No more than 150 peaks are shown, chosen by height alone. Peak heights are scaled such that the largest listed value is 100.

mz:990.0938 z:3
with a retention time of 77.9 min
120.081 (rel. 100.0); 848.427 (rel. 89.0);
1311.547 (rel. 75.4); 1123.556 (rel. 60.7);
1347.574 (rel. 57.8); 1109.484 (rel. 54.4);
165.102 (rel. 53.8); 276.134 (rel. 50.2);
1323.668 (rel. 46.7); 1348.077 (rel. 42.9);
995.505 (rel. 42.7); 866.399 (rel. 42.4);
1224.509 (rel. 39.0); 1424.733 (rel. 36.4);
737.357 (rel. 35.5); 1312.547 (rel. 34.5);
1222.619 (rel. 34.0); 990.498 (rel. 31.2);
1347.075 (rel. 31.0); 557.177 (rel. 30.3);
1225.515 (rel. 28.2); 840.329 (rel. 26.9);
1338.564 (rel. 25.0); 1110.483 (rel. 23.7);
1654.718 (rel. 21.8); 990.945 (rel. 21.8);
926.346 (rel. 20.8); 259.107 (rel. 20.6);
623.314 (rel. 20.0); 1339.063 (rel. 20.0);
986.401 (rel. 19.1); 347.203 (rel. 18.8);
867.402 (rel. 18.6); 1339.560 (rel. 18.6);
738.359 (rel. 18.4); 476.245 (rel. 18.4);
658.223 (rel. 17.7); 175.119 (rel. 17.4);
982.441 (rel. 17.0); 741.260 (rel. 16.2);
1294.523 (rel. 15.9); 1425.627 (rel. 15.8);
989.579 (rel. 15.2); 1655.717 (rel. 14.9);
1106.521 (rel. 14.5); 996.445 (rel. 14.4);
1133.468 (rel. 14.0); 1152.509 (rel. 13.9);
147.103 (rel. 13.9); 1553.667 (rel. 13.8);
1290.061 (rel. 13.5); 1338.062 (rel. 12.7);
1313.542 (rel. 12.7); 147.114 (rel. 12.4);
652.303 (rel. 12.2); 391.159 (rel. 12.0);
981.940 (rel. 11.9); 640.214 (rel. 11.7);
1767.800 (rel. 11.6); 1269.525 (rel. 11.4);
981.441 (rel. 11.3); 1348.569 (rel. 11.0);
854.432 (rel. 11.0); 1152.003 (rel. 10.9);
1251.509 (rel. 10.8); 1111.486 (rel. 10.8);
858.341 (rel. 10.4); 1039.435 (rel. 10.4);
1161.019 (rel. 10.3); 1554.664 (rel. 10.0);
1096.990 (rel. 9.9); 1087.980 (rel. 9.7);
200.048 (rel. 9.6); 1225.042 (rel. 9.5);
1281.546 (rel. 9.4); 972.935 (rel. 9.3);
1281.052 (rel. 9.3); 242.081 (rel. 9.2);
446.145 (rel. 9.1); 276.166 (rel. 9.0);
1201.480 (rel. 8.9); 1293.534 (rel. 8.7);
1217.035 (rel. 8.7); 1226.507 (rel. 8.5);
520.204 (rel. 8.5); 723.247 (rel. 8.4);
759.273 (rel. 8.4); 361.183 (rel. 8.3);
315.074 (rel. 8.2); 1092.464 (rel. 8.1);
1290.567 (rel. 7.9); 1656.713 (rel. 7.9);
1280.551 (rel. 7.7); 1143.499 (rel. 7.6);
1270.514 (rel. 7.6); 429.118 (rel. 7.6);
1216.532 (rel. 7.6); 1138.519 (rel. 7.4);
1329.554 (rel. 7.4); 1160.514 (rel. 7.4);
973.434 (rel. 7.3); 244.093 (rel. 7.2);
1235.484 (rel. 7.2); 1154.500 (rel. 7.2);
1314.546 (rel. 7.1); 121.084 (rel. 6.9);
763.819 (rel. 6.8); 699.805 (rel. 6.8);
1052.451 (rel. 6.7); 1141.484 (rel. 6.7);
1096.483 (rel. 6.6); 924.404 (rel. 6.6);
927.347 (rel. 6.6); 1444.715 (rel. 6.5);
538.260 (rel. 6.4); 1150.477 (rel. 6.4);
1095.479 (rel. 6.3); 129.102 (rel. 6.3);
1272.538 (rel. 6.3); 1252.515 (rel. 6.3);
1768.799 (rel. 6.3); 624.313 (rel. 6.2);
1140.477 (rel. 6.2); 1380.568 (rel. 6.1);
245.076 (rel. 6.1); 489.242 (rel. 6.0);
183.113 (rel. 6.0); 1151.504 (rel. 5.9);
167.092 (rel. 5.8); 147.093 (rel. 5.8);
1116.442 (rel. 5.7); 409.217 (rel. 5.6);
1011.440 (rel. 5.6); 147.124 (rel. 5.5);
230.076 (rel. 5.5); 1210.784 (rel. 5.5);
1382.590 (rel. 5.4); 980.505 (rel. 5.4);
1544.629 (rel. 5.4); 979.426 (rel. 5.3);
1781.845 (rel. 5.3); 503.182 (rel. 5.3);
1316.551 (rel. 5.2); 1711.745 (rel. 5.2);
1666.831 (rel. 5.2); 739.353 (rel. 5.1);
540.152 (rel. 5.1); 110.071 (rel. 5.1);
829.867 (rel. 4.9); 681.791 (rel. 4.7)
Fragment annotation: 110.071 (imm H), 120.081 (imm F), 121.084 (imm F 13C), 165.102 (y_3-H2O^2+), 175.119 (y_1), 230.076 (DN internal), 244.093 (QD internal), 245.076 (DE internal), 259.107 (b_2-NH3), 276.134 (b_2), 276.166 (y_2), 347.203 (y_3), 391.159 (b_3), 409.217 (H[+57.0215]LT internal), 476.245 (y_4), 520.204 (b_4), 538.260 (TEH[+57.0215]L internal), 623.314 (y_5), 624.313 (y_5 13C), 737.357 (y_6), 738.359 (y_6 13C), 763.819 (b_12-H2O^2+), 866.399 (y_7), 867.402 (y_7 13C), 972.935 (y_16-NH3^2+), 973.434 (y_16-NH3^2+ 13C), 981.441 (y_16^2+), 981.940 (y_16^2+ 13C), 982.441 (y_16^2+ 13C2), 1087.980 (y_18-NH3^2+), 1092.464 (y_9-NH3), 1096.483 (y_18^2+), 1096.990 (y_18^2+ 13C), 1109.484 (y_9), 1110.483 (y_9 13C), 1111.486 (y_9 13C2), 1151.504 (y_19-H2O^2+), 1152.003 (y_19-NH3^2+), 1152.509 (y_19-NH3^2+ 13C), 1160.514 (y_19^2+), 1161.019 (y_19^2+ 13C), 1201.480 (b_9), 1216.532 (y_20-NH3^2+), 1217.035 (y_20-NH3^2+ 13C), 1224.509 (y_10), 1225.042 (y_20^2+), 1225.515 (y_10 13C), 1280.551 (y_21-H2O^2+), 1281.052 (y_21-H2O^2+ 13C), 1281.546 (y_21-H2O^2+ 13C2), 1293.534 (y_11-H2O), 1294.523 (y_11-NH3), 1311.547 (y_11), 1312.547 (y_11 13C), 1313.542 (y_11 13C2), 1314.546 (y_11 13C3), 1338.062 (b_22-H2O^2+), 1338.564 (b_22-H2O^2+ 13C), 1339.063 (b_22-H2O^2+ 13C2), 1339.560 (b_22-H2O^2+ 13C3), 1553.667 (y_13), 1554.664 (y_13 13C), 1654.718 (y_14), 1655.717 (y_14 13C), 1656.713 (y_14 13C2), 1767.800 (y_15), 1768.799 (y_15 13C)
Best match: FQDEEQTEH[+57.0215]LTELSDNEENFEATR (confidence 0.85)
Formula: C123H182N34O52
Monoisotopic mass: 2967.2642 Da
Error: -1.6 ppm
Protein match: Condensin complex subunit 3 (YCG1, Q06680)

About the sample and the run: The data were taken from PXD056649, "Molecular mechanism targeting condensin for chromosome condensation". Sample origin: Saccharomyces cerevisiae. Sample conditions: material: recombinant Sgo1 (350-590) with Ycg1 (6-932, delta 499-555)-Brn1 (384-529); treatment: BS3 crosslinking; extract: gel band, trypsin digest. Digestion: trypsin. Recorded on Orbitrap Fusion Lumos.